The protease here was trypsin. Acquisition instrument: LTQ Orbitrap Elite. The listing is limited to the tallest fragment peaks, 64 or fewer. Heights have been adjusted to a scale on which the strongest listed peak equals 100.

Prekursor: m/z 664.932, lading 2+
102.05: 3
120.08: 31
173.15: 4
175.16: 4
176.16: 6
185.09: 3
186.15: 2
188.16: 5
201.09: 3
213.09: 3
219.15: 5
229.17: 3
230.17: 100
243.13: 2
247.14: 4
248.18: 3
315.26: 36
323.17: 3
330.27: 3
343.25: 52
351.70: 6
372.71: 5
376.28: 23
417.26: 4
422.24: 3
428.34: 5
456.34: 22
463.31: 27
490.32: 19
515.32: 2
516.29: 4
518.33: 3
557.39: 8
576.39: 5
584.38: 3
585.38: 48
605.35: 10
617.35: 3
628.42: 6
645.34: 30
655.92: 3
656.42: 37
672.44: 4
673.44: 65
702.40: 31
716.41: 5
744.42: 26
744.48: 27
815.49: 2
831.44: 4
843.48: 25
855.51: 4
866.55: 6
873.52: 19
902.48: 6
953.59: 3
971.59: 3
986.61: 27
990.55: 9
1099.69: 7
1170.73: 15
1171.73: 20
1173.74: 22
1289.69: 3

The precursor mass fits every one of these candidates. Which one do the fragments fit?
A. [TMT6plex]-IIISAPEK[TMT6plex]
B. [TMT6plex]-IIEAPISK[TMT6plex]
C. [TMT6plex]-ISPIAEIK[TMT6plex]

B
Tally of matched b and y ions: 6 for A, 13 for B and 4 for C.

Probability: 99%
Assigned peaks: 102.05 imm(E), 201.09 internal EA, 230.17 whole tag, 243.13 internal IE, 315.26 a1+, 343.25 b1+, 376.28 y1+, 428.34 a2+, 456.34 b2+, 463.31 y2+, 557.39 a3+, 576.39 y3+, 585.38 b3+, 628.42 a4+, 655.92 p-H2O++, 656.42 b4+, 673.44 y4+, 744.48 y5+, 855.51 y6-H2O+, 866.55 b6+, 873.52 y6+, 953.59 b7+, 986.61 y7+